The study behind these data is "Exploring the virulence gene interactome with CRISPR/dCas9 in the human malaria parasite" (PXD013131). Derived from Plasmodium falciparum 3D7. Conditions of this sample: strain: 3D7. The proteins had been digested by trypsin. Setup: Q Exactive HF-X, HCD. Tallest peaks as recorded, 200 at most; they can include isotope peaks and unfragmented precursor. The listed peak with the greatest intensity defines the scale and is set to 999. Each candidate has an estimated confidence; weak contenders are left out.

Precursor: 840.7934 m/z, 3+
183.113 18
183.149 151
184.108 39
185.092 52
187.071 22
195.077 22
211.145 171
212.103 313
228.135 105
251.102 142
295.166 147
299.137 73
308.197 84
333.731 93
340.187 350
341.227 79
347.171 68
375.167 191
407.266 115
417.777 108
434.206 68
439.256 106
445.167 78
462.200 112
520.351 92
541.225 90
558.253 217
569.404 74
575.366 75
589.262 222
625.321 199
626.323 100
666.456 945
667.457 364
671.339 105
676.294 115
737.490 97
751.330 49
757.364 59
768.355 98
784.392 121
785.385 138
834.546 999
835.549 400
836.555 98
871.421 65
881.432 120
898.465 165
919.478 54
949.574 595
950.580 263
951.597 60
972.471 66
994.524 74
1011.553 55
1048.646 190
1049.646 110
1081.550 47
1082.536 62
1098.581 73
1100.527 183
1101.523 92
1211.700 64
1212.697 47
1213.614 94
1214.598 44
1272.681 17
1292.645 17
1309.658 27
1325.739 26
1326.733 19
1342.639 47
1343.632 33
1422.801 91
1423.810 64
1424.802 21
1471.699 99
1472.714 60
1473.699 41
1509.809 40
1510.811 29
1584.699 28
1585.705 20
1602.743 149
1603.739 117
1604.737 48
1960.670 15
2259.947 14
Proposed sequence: TNDNLINILSPNYVDPAPPIVLK
How sure: very strong, 99%
PTMs: none; Elemental formula: C115H186N28O35; Theoretical neutral mass: 2519.3635 Da; Matched intensity: 70%; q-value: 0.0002; Residues the ladder does not order: T1-N4, P19-K23
Marked peaks: 569.404 y5 | 666.456 y6 | 333.731 y6 2+ | 737.490 y7 | 834.546 y8 | 417.777 y8 2+ | 949.574 y9 | 1048.646 y10 | 1211.700 y11 | 1325.739 y12 | 1422.801 y13 | 445.167 b4 | 558.253 b5 | 671.339 b6 | 785.385 b7 | 898.465 b8 | 1011.553 b9 | 1098.581 b10 | 1309.658 b12 | 541.225 b5-NH3 | 768.355 b7-NH3 | 881.432 b8-NH3 | 994.524 b9-NH3 | 1081.550 b10-NH3 | 1292.645 b12-NH3 | 183.149 PI-CO internal | 184.108 PN-CO internal | 185.092 SP internal | 211.145 PI internal | 212.103 PN internal | 228.135 NL internal | 299.137 SPN internal | 308.197 PPI internal | 375.167 PNY internal | 407.266 PPIV internal | 462.200 SPNY internal | 520.351 PPIVL internal | 589.262 PNYVD internal | 667.457 y6 13C | 835.549 y8 13C | 836.555 y8 13C2 | 950.580 y9 13C | 1049.646 y10 13C | 1212.697 y11 13C | 1326.733 y12 13C | 1423.810 y13 13C | 1424.802 y13 13C2
Probably mixed in: KIESYYSTQIEEMPLEVADYL/3 at m/z 841.07, with 295.166 y2 | 784.392 b6 | 871.421 b7 | 919.478 y8 | 972.471 b8 | 1100.527 b9 | 1213.614 b10 | 1471.699 b12 | 1602.743 b13